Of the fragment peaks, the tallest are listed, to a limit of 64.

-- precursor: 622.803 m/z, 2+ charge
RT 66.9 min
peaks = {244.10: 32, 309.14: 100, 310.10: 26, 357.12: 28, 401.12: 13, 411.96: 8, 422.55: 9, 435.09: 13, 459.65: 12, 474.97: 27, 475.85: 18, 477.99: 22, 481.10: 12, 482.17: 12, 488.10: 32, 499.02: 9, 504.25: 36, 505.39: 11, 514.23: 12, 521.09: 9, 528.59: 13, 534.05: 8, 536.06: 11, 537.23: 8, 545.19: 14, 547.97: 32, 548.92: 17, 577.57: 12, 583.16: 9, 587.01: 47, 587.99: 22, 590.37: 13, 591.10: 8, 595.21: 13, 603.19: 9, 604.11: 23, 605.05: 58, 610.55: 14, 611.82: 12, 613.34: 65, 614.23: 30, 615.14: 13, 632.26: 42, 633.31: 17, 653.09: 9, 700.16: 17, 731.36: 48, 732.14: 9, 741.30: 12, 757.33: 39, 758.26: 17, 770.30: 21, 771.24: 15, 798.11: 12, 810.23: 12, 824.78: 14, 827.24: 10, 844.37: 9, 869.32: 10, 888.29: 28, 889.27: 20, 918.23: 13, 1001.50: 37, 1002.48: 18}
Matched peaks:
244.10  y2+ or b2+
357.12  b3+
488.10  b4+
545.19  b5+
603.19  y5+
613.34  parent-H2O++
700.16  y6+
757.33  y7+
758.26  y7+ isotope
869.32  b8-NH3+
888.29  y8+
889.27  y8+ isotope
1001.50  y9+
1002.48  y9+ isotope
Proposed peptide: NELMGPMLDPK
Conf.: 65%
Runners-up: NEIMGPMLDPK 35%
The sequence fits with Ile and with Leu.

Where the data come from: The material is from Pieris rapae rapae. Experimental condition: health: wild-caught adult male. Enzymatic digestion was performed using trypsin. Fragment spectra were generated by CID and measured on Orbitrap Fusion Lumos. Low-resolution MS/MS; allow 0.5 m/z on fragment masses.